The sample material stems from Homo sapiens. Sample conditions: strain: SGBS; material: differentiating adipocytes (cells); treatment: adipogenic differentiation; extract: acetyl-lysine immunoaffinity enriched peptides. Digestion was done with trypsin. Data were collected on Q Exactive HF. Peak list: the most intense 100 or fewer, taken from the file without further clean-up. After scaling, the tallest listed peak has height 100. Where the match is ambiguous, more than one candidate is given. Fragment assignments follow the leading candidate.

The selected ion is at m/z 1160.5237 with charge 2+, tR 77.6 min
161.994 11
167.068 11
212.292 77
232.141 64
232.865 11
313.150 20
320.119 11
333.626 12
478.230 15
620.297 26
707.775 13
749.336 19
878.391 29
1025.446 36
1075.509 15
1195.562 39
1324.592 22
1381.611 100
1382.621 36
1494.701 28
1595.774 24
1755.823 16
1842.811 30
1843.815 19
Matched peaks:
y2+ 232.14
y6+ 620.30
y7+ 749.34
y8+ 878.39
y9+ 1025.45
y10+ 1195.56
y11+ 1324.59
y12+ 1381.61
y13+ 1494.70
y14+ 1595.77
y16+ 1842.81
b4+ 478.23
b3-H2O+ 313.15
y12+ 13C 1382.62
y16+ 13C 1843.82
First choice: TTQFSC(+57.02)TLGEK(+42.01)FEETTADGR
Assignment confidence: near certain, 99%
Molecular formula: C97H150N26O38S
Calculated mass: 2319.0325 Da
Mass error: +0.1 ppm
Intensity explained: 74%
Protein: Fatty acid-binding protein 5 (FABP5, Q01469)
Residues: 62-81
Protein's organism: Homo sapiens
Observed mass: 2319.033 Da